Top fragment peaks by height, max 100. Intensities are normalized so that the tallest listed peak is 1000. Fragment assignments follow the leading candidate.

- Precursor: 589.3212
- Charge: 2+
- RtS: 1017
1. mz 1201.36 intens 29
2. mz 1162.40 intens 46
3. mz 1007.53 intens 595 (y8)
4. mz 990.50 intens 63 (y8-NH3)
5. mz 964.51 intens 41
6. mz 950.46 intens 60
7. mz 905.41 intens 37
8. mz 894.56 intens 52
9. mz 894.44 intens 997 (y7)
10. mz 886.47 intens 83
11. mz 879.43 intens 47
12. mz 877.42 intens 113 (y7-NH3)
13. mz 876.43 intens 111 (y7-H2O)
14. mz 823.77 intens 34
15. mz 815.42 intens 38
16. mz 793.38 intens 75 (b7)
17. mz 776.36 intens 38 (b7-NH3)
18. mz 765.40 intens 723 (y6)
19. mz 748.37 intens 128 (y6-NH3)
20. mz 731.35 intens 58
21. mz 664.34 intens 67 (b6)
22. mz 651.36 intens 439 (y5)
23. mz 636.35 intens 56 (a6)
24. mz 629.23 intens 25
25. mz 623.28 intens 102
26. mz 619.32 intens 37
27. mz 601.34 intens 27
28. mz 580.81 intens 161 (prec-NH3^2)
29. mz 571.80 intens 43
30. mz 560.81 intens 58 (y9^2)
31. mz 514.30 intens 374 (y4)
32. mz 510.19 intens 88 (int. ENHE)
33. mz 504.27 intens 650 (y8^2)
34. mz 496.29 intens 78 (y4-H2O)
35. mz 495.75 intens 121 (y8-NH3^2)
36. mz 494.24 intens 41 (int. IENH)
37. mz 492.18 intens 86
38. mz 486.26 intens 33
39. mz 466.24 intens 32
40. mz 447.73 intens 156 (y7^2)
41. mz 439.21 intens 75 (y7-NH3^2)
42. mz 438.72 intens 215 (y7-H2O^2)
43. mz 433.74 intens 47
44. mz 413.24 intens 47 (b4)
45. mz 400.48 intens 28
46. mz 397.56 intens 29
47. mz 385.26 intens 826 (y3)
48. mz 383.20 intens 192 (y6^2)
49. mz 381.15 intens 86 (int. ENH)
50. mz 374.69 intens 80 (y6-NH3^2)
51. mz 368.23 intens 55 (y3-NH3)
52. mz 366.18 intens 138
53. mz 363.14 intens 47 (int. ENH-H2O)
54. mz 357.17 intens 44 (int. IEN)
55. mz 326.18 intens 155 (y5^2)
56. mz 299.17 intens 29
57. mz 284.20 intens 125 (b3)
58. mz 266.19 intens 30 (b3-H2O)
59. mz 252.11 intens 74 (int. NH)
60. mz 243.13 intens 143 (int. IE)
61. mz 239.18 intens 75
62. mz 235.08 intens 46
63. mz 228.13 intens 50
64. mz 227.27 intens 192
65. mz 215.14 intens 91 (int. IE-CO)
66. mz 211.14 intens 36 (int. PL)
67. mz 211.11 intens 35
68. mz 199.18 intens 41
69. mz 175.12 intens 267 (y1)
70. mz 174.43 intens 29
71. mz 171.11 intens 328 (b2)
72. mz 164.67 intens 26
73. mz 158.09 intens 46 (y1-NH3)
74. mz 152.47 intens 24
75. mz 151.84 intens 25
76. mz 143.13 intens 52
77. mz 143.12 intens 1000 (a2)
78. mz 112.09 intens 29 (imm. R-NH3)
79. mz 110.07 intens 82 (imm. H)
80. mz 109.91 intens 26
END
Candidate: GIIENHEPLR 0.99
Mass error: +2.3 ppm
Intensity explained: 84%
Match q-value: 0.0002

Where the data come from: Protein digestion was performed with trypsin. The experiment used HCD for fragmentation.